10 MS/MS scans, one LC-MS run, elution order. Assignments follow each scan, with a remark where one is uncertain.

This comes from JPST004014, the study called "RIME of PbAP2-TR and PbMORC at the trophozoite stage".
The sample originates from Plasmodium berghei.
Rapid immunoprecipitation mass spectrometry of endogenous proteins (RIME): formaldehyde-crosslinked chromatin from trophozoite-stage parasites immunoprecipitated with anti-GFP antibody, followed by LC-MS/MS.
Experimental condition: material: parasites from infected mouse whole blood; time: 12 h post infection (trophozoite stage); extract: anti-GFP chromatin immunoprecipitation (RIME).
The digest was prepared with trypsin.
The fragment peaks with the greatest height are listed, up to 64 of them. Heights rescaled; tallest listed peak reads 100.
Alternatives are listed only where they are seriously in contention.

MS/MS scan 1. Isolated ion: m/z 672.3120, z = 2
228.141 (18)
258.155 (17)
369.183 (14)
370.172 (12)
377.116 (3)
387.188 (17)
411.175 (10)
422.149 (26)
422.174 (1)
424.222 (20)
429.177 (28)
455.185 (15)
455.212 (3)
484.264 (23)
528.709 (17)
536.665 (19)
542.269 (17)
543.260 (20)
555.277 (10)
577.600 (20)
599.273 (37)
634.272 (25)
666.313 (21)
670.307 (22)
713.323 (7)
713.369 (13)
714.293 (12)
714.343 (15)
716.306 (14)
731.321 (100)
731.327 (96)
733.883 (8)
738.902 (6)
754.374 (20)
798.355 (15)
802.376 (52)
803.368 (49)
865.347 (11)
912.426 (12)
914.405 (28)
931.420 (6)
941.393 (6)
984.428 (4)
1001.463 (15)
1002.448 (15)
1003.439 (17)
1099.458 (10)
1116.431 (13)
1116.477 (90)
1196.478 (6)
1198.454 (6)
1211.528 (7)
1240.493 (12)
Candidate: unidentified
Neutral mass: 1342.609 Da

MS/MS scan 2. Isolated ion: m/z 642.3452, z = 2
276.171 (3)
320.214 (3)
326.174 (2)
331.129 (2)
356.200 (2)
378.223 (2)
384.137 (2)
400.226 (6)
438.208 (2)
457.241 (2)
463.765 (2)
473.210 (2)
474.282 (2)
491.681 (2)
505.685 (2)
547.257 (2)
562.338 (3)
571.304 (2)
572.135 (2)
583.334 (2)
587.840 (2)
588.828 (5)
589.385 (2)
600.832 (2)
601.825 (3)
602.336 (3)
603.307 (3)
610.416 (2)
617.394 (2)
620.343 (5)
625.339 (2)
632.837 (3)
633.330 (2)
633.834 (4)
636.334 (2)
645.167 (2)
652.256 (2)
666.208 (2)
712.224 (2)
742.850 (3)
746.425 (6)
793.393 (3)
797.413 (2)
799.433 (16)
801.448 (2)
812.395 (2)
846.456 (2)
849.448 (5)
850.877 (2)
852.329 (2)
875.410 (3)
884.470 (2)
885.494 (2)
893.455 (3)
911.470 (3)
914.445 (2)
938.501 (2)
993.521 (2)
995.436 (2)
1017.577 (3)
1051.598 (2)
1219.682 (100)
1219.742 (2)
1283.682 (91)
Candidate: no confident match
Neutral mass: 1282.676 Da

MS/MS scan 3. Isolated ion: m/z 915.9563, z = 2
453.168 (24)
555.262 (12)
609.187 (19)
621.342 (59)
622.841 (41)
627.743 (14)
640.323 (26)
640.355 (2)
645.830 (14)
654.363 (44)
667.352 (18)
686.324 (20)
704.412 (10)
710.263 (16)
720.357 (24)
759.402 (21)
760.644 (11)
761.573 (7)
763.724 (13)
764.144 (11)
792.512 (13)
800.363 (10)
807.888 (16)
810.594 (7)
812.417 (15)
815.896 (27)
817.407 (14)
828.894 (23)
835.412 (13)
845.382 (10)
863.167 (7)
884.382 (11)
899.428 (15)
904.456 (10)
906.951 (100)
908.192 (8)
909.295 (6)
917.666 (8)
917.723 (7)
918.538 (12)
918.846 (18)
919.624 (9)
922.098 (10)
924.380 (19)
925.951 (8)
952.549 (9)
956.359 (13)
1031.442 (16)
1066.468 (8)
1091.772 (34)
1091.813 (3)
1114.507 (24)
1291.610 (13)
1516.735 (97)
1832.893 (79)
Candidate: not identified
Neutral mass: 1829.898 Da

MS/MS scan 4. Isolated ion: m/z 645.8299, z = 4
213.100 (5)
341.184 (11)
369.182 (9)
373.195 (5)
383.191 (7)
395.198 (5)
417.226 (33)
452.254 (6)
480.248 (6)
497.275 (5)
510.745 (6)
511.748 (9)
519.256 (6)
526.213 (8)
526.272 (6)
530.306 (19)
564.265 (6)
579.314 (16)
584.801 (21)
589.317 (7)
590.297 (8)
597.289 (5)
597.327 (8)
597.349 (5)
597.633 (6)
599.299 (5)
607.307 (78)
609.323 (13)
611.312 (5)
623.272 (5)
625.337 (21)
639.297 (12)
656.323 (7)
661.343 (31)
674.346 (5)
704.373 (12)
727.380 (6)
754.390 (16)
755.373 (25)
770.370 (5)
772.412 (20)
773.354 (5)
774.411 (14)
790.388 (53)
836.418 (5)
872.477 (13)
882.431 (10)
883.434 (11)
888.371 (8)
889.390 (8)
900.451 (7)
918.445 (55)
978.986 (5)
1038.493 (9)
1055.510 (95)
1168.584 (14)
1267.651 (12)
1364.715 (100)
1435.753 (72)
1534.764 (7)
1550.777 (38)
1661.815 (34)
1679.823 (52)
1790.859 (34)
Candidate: no peptide assigned
Neutral mass: 2579.290 Da

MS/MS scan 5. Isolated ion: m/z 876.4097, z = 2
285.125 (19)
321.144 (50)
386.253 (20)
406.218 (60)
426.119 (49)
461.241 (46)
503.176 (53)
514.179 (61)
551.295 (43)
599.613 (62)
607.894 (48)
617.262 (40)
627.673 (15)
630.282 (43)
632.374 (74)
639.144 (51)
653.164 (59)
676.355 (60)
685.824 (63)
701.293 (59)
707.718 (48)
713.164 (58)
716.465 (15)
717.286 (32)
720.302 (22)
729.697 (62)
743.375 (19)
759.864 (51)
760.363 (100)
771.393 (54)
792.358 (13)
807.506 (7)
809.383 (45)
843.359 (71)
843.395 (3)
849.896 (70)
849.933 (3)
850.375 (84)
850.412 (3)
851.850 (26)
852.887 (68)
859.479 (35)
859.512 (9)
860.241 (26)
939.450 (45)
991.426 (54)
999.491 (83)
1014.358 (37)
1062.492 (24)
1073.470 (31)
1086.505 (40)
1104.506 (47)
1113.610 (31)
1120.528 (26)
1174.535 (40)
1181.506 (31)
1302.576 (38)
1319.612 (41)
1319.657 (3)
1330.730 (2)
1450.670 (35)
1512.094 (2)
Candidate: no reliable match
Neutral mass: 1750.805 Da

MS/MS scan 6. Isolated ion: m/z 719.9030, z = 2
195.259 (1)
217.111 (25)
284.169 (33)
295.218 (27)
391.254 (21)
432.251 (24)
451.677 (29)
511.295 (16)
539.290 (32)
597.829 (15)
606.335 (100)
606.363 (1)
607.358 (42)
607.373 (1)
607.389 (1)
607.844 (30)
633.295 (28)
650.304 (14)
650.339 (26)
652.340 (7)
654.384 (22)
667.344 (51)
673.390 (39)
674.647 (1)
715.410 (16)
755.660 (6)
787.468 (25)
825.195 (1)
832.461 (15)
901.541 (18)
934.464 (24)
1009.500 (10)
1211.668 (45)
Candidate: NIPVDNIQIEGVK
Match confidence: 55%
Lower-ranked matches: none in contention
Neutral mass: 1437.791 Da
Explained peaks:
y4	432.251
b5	539.290
y11-NH3++	597.829
y11++	606.335
int. PVDNIQ	667.344
y6	673.390
y11	1211.668

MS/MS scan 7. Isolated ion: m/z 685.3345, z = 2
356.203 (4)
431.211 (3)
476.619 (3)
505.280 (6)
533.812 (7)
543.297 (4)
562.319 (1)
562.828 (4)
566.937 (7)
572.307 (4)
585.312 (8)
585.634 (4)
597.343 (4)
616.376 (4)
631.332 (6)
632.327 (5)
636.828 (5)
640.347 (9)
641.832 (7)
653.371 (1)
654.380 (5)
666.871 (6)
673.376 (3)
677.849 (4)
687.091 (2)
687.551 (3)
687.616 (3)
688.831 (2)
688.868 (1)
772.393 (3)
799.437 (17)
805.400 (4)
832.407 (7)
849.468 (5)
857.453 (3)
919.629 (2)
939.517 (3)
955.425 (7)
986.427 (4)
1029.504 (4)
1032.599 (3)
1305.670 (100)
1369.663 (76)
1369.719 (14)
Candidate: not identified
Neutral mass: 1368.654 Da

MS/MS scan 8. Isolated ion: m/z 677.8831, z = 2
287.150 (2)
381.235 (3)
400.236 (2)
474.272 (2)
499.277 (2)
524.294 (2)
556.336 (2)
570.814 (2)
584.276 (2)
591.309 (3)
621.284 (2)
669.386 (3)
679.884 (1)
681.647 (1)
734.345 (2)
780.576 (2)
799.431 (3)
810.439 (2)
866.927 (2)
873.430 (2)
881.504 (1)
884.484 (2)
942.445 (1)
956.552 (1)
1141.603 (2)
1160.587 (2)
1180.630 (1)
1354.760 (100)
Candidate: unidentified
Neutral mass: 1353.752 Da

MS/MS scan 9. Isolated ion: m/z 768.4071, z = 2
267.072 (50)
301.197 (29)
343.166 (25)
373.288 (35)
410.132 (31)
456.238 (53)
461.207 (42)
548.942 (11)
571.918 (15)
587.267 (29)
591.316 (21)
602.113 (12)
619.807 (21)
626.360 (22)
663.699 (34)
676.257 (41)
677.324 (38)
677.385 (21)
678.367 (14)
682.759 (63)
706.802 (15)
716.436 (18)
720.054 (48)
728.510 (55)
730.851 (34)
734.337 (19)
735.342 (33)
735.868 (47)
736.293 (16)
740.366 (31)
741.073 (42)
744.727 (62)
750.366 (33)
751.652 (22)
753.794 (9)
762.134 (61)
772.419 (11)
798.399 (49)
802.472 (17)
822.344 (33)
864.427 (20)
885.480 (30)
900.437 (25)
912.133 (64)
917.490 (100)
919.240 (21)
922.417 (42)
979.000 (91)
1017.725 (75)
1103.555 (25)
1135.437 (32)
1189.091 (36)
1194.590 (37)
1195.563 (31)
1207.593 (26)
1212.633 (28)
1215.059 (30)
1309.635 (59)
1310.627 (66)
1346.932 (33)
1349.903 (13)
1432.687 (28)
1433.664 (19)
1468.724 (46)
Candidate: IIDNYDSVQDLIK
Match confidence: 85%
Lower-ranked matches: none in contention
Calculated monoisotopic mass: 1534.7879 Da | Intensity explained: 13% | Neutral mass: 1534.800 Da
Explained peaks:
b4	456.238
b6	734.337
y7	802.472
y8	917.490
y10	1194.590
y11	1309.635

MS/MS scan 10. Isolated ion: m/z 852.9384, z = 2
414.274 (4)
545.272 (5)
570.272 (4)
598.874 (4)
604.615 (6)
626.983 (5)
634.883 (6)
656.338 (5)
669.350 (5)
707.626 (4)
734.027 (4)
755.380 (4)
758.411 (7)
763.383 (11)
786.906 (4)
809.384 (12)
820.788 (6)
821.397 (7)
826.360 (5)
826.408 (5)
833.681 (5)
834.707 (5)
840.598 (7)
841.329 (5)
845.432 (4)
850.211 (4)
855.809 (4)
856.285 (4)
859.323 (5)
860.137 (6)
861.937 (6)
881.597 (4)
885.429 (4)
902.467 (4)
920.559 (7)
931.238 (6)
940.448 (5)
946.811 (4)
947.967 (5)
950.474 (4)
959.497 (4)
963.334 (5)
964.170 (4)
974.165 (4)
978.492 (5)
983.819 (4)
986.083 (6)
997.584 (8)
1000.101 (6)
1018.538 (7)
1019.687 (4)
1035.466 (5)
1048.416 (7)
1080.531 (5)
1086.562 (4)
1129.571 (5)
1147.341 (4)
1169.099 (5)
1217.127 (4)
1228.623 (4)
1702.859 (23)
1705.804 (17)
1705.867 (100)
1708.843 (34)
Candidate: none found
Neutral mass: 1703.862 Da